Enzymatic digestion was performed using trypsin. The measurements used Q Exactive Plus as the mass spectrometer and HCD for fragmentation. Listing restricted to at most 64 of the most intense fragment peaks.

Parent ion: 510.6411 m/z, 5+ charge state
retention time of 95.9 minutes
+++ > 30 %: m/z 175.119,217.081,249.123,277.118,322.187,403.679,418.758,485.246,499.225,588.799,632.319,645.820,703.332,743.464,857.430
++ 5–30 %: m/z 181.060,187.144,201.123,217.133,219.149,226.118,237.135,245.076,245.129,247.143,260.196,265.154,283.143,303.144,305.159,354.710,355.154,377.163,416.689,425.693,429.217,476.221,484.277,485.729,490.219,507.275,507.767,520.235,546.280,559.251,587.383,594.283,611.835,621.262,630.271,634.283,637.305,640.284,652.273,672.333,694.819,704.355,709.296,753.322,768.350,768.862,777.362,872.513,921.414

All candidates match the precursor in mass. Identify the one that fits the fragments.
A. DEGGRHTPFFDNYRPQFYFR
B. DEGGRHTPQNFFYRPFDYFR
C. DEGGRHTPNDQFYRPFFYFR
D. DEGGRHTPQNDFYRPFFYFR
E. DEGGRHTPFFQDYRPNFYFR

A, sequence DEGGRHTPFFDNYRPQFYFR.

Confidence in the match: secure, 99%
Peak annotations: {"175.119": "y1", "217.081": "a2", "217.133": "int. PF-CO", "226.118": "int. PQ", "245.076": "b2", "245.129": "int. PF", "305.159": "y2-NH3", "322.187": "y2", "377.163": "b7²⁺", "416.689": "b8-H2O²⁺", "425.693": "b8²⁺", "429.217": "y6²⁺", "485.246": "y3", "490.219": "b9-H2O²⁺", "499.225": "b9²⁺", "507.275": "y7²⁺", "588.799": "y8²⁺", "621.262": "b11-H2O²⁺", "630.271": "b11²⁺", "632.319": "y4", "637.305": "y9-NH3²⁺", "645.820": "y9²⁺", "652.273": "b6", "694.819": "y10-NH3²⁺", "703.332": "y10²⁺", "753.322": "b7", "768.350": "y11-NH3²⁺", "857.430": "y6"}